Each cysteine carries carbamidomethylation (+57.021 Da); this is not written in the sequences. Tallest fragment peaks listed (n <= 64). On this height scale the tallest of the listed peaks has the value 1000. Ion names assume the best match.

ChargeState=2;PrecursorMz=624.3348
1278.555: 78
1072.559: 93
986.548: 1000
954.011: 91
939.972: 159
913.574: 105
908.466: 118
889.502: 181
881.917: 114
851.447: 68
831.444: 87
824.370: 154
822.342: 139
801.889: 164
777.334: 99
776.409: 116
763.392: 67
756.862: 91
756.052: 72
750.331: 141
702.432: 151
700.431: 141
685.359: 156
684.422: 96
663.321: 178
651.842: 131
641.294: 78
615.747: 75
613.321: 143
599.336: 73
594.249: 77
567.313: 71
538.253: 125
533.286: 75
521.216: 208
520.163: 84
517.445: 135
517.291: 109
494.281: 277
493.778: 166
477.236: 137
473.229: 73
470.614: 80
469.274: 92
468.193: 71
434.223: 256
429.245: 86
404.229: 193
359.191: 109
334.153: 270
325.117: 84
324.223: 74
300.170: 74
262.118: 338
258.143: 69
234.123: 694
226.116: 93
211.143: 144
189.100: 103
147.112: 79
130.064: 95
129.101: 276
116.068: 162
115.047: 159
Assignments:
147.112 → y1+ +K
404.229 → y3+ +AW
663.321 → y5+ +MQ
776.409 → y6+ +L
889.502 → y7+ +L
986.548 → y8+ +P
493.778 → y8++
567.313 → y9++ +F
262.118 → b2+ +NF
129.101 → y1-H2O+
234.123 → a2+
Suggested sequence: NFPLLMQAWK
ID confidence: very high
Modified residues: none; Calculated mass: 1246.6533 Da; Precursor error: +1.4 ppm; Explained intensity: 35%; Cleavages seen: 7 of 9; Organism: Homo sapiens; Precursor neutral mass: 1246.655 Da; Specificity: one end was not made by the enzyme

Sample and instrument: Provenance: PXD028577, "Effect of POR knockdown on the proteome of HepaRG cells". Sampled organism(s): Homo sapiens. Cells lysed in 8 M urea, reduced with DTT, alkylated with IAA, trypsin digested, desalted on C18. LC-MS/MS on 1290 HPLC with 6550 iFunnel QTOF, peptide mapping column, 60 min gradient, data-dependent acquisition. Conditions of this sample: strain: HepaRG; material: differentiated HepaRG cells; genotype: vector control. Proteins were digested with trypsin. Run on 6550 iFunnel Q-TOF LC/MS.